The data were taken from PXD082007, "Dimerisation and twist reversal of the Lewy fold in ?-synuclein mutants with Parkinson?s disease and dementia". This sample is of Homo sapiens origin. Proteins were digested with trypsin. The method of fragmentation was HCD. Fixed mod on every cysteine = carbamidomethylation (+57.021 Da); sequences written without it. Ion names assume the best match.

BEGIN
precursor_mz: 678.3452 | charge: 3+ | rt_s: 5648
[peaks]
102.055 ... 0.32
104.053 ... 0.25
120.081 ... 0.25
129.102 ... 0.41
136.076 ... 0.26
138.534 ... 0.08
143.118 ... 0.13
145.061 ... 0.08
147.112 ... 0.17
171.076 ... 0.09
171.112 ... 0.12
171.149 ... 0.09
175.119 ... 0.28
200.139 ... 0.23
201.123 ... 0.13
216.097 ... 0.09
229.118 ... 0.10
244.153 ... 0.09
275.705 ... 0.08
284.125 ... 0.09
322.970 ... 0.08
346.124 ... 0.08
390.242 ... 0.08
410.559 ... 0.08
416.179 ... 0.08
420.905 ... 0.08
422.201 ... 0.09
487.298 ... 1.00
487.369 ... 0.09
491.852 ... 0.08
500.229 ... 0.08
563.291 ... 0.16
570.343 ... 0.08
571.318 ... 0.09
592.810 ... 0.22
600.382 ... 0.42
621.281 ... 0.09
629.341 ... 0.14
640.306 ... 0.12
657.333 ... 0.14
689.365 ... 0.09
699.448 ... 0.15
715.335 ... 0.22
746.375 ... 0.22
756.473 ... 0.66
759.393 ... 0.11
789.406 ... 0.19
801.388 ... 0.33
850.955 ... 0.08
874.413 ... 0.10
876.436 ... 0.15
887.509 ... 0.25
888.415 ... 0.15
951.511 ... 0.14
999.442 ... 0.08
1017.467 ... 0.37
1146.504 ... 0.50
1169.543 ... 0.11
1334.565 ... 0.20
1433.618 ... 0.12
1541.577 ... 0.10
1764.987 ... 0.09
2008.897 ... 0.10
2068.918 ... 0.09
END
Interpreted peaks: 175.119 is y1 +R; 390.242 is y3 +SK; 487.298 is y4 +P; 244.153 is y4(2+); 600.382 is y5 +I; 699.448 is y6 +V; 756.473 is y7 +G; 887.509 is y8 +M; 629.341 is b5; 801.388 is b7 +GD; 888.415 is b8 +S; 1017.467 is b9 +E; 1146.504 is b10 +E; 1334.565 is b12 +MG; 1433.618 is b13 +V; 120.081 is b2-NH3(2+); 999.442 is b9-H2O; 500.229 is b9-H2O(2+); 346.124 is int(SEE); 102.055 is imm(E); 104.053 is imm(M)
Possible peptides:
1) RVMLEGDSEEMGVIPSKR - 99%
Modifications: none
Matched intensity: 52%
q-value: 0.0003
Protein: Disks large homolog 2 (DLG2, Q15700)
Position in protein: 583-600
Organism: Homo sapiens
Neutral mass: 2032.014 Da